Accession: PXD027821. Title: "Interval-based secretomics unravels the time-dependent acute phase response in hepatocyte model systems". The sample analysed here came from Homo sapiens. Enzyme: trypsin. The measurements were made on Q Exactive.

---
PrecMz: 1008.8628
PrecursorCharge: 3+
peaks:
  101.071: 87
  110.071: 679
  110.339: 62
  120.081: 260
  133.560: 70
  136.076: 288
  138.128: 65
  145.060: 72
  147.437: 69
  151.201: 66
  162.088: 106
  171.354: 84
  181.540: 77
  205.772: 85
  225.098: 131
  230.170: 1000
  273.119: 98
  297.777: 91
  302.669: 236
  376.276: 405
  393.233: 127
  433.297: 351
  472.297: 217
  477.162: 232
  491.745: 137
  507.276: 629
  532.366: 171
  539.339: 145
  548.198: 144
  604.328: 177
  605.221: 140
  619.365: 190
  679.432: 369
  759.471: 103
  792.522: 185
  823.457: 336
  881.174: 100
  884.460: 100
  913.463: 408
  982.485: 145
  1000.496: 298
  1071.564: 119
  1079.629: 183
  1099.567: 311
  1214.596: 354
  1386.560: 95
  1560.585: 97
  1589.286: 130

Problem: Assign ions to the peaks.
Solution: whole tag = 230.170, b3 = 507.276, b7 = 913.463, y1 = 376.276, y4 = 679.432, y2 = 433.297, b9 = 1099.567, b8 = 1000.496, imm(Y) = 136.076, imm(F) = 120.081, y5 = 792.522, y8 = 1079.629, b4 = 604.328, y3 = 532.366, b8-H2O = 982.485, b1 = 393.233, a9 = 1071.564, internal-SGQ = 273.119, imm(Q) = 101.071, internal-SG = 145.060

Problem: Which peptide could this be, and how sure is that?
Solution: [TMT6plex]-YGGPPPDSVYSGQQPSVGTEIFVGK[TMT6plex]
Match confidence: almost certain, 99%
Also possible: none close

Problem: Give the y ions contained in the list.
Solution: y1, y2, y3, y4, y5 and y8.

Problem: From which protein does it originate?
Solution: Heterogeneous nuclear ribonucleoprotein Q (SYNCRIP, O60506), residues 144 to 168.

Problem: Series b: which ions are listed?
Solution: b1, b3, b4, b7, b8 and b9.